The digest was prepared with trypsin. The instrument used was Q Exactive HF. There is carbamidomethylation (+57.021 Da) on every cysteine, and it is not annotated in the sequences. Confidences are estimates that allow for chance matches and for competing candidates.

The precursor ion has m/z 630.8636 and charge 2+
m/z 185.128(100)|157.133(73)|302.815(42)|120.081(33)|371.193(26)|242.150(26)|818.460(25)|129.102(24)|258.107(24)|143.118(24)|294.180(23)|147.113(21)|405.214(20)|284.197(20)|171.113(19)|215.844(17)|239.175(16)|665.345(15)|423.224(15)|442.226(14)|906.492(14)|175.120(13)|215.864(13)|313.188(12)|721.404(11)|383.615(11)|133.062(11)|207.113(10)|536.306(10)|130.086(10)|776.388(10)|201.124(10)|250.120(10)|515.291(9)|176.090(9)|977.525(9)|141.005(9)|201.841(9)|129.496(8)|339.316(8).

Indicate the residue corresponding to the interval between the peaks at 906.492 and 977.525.
Observed difference: 71.033. Matching residue: alanine (A). Residue mass: 71.037.

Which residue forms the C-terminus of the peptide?
K, that is, lysine.

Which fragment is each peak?
imm. F	120.081
y1-H2O	129.102
y1-NH3	130.086
AV-CO internal	143.118
y1	147.113
a2	157.133
AV internal	171.113
b2	185.128
LQ internal	242.150
QE internal	258.107
b3	284.197
y2	294.180
ALQ internal	313.188
LQE internal	371.193
y3-H2O	405.214
y3	423.224
ALQE internal	442.226
y4	536.306
y5	665.345
y6-NH3	776.388
y7	906.492
y8	977.525

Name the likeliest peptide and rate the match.
LAVALQEIEFK (0.99)

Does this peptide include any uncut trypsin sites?
Count: 0.

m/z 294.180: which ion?
What appears at m/z 294.180 is y2, namely the last 2 residues (FK), charge 1+.

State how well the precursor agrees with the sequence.
The m/z calculates to 630.8635, so the error is +0.1 ppm.

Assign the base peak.
Ion b2 is the peak at m/z 185.128: the first 2 residues (LA), charge 1+.